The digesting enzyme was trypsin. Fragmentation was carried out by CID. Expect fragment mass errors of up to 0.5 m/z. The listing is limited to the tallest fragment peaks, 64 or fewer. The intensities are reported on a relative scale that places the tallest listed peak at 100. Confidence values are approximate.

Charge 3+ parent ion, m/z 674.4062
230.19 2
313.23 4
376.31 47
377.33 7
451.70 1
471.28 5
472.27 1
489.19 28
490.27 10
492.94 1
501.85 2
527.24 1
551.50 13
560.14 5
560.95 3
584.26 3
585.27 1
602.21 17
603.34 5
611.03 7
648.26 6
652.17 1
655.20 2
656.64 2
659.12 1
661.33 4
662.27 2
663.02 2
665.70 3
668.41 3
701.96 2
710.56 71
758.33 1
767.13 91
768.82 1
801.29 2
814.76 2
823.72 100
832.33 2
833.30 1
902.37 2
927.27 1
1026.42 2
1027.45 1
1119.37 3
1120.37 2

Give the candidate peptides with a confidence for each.
[TMT6plex]-FNLDLSTVTQALLK[TMT6plex]
Probability correct: 0.99

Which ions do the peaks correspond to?
376.31 (y1), 377.33 (y1 isotope), 471.28 (y2-H2O), 472.27 (y2-H2O isotope), 489.19 (y2), 490.27 (y2 isotope), 551.50 (b8-H2O(2+) or y8(2+)), 560.14 (b8(2+)), 584.26 (y3-H2O), 585.27 (y3-H2O isotope), 602.21 (y3), 603.34 (y3 isotope), 611.03 (b9(2+)), 665.70 (b10-H2O(2+)), 668.41 (p-H2O(3+)), 710.56 (b11(2+)), 767.13 (b12(2+)), 823.72 (b13(2+)), 1119.37 (b8), 1120.37 (b8 isotope)

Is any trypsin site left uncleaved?
Zero missed sites.

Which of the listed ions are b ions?
b8, b9, b11, b12 and b13.

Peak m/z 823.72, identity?
m/z 823.72: b13(2+), the first 13 residues (FNLDLSTVTQALL), charge 2+.